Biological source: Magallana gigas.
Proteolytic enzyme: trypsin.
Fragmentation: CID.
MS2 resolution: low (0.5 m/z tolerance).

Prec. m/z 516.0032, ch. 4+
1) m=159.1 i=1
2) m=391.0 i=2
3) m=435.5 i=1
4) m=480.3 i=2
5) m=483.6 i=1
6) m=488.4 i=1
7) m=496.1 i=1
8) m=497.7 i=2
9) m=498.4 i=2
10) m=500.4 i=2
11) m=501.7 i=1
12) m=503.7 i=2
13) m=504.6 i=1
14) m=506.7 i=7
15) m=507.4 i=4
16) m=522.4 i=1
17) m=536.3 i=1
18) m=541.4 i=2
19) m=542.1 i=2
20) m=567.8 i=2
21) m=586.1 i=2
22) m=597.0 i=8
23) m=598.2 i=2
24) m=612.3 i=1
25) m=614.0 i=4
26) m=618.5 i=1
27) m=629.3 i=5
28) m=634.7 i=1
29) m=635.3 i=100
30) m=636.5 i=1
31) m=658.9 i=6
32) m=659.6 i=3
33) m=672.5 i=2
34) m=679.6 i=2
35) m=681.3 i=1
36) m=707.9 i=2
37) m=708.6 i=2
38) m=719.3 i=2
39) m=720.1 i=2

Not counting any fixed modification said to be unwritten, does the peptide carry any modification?
Yes, the peptide is modified: oxidation on M10.

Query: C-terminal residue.
Lysine, K.

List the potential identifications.
SADSNRLFLM(ox)EYDDIKK, near certain, 98%

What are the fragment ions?
m/z 635.3: y(15)³⁺